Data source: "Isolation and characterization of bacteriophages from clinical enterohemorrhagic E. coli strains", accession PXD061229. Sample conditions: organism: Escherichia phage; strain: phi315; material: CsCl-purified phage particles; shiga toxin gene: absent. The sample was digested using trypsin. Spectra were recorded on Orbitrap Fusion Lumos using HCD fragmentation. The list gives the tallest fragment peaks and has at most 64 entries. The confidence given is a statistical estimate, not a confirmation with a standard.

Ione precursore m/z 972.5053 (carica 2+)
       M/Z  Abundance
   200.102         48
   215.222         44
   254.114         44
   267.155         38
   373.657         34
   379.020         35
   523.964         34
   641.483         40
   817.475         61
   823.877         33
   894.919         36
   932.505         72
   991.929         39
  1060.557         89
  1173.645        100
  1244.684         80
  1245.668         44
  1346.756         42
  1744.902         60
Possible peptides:
- AQSPSTQAIQDLSESLIR (0.90)
Mods: none
Molecular formula: C81H138N24O31
Precursor mass error: +0.0 ppm
Matched intensity: 52%
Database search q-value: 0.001
Neutral mass: 1942.996 Da
Residues whose order the peaks leave open: A1-Q2, S3-Q7, L12-R18
Ion assignments: 200.102 is b2, 817.475 is y7, 932.505 is y8, 1060.557 is y9, 1173.645 is y10, 1244.684 is y11, 1744.902 is y16